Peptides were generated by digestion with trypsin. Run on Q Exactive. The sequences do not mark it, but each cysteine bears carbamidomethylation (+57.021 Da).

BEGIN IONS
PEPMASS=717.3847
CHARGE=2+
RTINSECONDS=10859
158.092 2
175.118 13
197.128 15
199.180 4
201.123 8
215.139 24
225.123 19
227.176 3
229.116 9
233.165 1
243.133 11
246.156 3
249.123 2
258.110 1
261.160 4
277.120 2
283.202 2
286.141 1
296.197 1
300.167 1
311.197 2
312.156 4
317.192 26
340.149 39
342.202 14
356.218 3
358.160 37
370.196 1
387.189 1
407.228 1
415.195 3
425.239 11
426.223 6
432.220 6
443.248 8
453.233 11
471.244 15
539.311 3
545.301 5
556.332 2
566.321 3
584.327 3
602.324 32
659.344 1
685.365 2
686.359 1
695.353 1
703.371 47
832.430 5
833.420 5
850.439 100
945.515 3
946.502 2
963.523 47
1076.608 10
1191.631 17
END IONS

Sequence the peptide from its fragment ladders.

Given a precursor m/z of 717.3847 and a charge of 2+, the neutral mass equals 1432.755 Da.

y-ion ladder, read starting at the C-terminus, from H2O plus a proton (19.018):
y1 175.118: +156.100 = R
y2 246.156: +71.038 = A
y3 317.192: +71.036 = A
y4 432.220: +115.028 = D
y5 545.301: +113.081 = L/I
y6 602.324: +57.023 = G
y7 703.371: +101.047 = T
y8 850.439: +147.068 = F
y9 963.523: +113.084 = L/I
y10 1076.608: +113.085 = L/I
y11 1191.631: +115.023 = D
Going from the last y ion to the whole peptide (MH+): 242.13 = a mass that would fit E + L/I, or K + N

b ladder as read from the N-terminus, with a proton (1.007) as the base:
b2 243.133: +242.126 = a mass that would fit E + L/I, or K + N
b3 358.160: +115.027 = D
b4 471.244: +113.084 = L/I
b5 584.327: +113.083 = L/I

What the steps support is <gap 242.126>DLLFTGLDAAR; they leave the rest open. Leu and Ile weigh the same, so both are written L.

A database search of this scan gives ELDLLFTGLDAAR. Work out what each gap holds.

242.126: EL, 242.127 by calculation
Total: 1432.756 Da calculated, 1432.755 Da from the precursor.

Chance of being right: 0.99
Annotation: y1 at 175.118 | y2 at 246.156 | y3 at 317.192 | y4 at 432.220 | y5 at 545.301 | y6 at 602.324 | y7 at 703.371 | y8 at 850.439 | y9 at 963.523 | y10 at 1076.608 | y11 at 1191.631 | b2 at 243.133 | b3 at 358.160 | b4 at 471.244 | b5 at 584.327 | y1-NH3 at 158.092 | y3-NH3 at 300.167 | y4-NH3 at 415.195 | y7-H2O at 685.365 | y8-NH3 at 833.420 | y9-H2O at 945.515 | y9-NH3 at 946.502 | b2-H2O at 225.123 | b3-H2O at 340.149 | b4-H2O at 453.233 | b5-H2O at 566.321 | a2 at 215.139 | a4 at 443.248 | a5 at 556.332 | int LL-CO at 199.180 | int LD-CO at 201.123 | int LL at 227.176 | int LD at 229.116 | int LF-CO at 233.165 | int FT at 249.123 | int DAA at 258.110 | int LF at 261.160 | int GLD at 286.141 | int LDL at 342.202 | int TGLD at 387.189